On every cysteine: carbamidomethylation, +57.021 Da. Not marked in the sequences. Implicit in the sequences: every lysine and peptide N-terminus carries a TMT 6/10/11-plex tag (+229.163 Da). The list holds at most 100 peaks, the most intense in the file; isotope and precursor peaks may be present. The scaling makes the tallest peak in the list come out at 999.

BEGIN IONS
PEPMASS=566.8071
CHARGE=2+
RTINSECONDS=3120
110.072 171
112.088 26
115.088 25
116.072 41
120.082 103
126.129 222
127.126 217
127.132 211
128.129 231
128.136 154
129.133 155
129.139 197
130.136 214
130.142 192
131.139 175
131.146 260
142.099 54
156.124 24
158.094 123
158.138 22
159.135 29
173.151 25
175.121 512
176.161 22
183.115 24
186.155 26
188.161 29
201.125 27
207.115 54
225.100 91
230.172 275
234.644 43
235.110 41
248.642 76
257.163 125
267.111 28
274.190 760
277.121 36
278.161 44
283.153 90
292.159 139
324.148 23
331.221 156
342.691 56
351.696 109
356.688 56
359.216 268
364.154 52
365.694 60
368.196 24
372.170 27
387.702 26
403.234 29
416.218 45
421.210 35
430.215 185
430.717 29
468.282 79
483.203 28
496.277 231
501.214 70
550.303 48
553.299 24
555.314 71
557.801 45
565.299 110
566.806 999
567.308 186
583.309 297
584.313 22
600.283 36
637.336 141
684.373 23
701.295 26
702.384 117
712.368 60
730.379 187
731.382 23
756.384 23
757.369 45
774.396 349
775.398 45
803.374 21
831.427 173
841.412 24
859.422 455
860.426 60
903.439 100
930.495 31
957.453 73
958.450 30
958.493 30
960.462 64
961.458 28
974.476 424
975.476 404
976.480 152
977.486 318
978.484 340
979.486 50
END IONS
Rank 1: EHSFEVR (confidence 99%)
PTMs: only the fixed ones
Elemental formula: C47[13C]4H78N13[15N]O15
Calculated mass: 1131.5876 Da
Intensity explained: 74%
Bond coverage: 6 of 6
Source protein: Arsenate reductase and related (Dhaf_2269, B8FST9)
Position in protein: 23-29
Protein's organism: Desulfitobacterium hafniense
Observed mass: 1131.600 Da
Residues whose order the peaks leave open: none
Assigned peaks:
m/z 175.121: y1
m/z 274.190: y2
m/z 403.234: y3
m/z 550.303: y4
m/z 637.336: y5
m/z 774.396: y6
m/z 387.702: y6++
m/z 359.216: b1
m/z 496.277: b2
m/z 583.309: b3
m/z 730.379: b4
m/z 365.694: b4++
m/z 859.422: b5
m/z 430.215: b5++
m/z 958.493: b6
m/z 158.094: y1-NH3
m/z 257.163: y2-NH3
m/z 756.384: y6-H2O
m/z 757.369: y6-NH3
m/z 712.368: b4-H2O
m/z 356.688: b4-H2O++
m/z 841.412: b5-H2O
m/z 421.210: b5-H2O++
m/z 331.221: a1
m/z 468.282: a2
m/z 555.314: a3
m/z 702.384: a4
m/z 831.427: a5
m/z 930.495: a6
m/z 557.801: prec-H2O++
m/z 566.806: prec++
m/z 207.115: int(SF-CO)
m/z 225.100: int(HS)
m/z 235.110: int(SF)
m/z 277.121: int(FE)
m/z 364.154: int(SFE)
m/z 372.170: int(HSF)
m/z 501.214: int(HSFE)
m/z 110.072: Imm-H
m/z 112.088: Imm-R-NH3
m/z 120.082: Imm-F
m/z 230.172: whole tag
m/z 126.129: reporter
m/z 127.126: reporter
m/z 127.132: reporter
m/z 128.129: reporter
m/z 128.136: reporter
m/z 129.133: reporter
m/z 129.139: reporter
m/z 130.136: reporter
m/z 130.142: reporter
m/z 131.139: reporter
m/z 131.146: reporter
m/z 430.717: b5++ 13C
m/z 567.308: prec++ 13C
m/z 584.313: b3 13C
m/z 731.382: b4 13C
m/z 775.398: y6 13C
m/z 860.426: b5 13C

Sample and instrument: Sample organism: Desulfitobacterium hafniense DCB-2. Cleaved with trypsin. The instrument was Orbitrap Fusion Lumos, and the fragmentation method was HCD.